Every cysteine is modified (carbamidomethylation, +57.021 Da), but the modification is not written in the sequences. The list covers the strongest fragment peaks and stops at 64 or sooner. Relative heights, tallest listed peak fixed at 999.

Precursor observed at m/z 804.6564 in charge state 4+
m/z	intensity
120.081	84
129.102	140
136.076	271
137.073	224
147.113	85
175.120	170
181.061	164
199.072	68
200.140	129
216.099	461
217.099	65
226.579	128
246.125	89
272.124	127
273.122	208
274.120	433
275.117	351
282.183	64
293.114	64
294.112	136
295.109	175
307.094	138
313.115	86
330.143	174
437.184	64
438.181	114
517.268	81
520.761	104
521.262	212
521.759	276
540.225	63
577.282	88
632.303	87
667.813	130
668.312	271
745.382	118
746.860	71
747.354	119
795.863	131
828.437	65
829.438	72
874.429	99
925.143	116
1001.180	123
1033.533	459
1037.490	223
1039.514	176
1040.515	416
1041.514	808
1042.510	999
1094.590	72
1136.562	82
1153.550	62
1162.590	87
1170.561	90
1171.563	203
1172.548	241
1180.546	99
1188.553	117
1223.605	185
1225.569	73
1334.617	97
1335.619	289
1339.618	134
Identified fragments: 175.120 (y1 +R), 632.303 (y5), 745.382 (y6 +I), 874.429 (y7 +E), 1037.490 (y8 +Y), 1136.562 (y9 +V), 1223.605 (y10 +S), 925.143 (y24+++), 216.099 (b2 +SQ), 330.143 (b3 +N), 1040.515 (b19++), 273.122 (y2-NH3), 199.072 (b2-NH3), 313.115 (b3-NH3), 1162.590 (b21-H2O++), 136.076 (imm(Y)), 217.099 (b2 isotope)
Putative peptide: SQNLGNTENPRPSKVQELSVYEINDLDR, 90%
Molecular formula: C135H219N41O50
Theoretical neutral mass: 3214.5854 Da
Precursor mass error: +3.4 ppm
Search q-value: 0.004
Neutral mass: 3214.596 Da
Specificity: one end was not made by the enzyme
Order not fixed by the main ion series: S1-Q2, G5-L18, N24-D27

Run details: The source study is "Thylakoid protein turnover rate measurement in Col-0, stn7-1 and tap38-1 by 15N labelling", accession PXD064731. Taxon: Arabidopsis thaliana. Proteins were subjected to digestion with trypsin. Fragmentation: HCD; instrument: Orbitrap Exploris 240.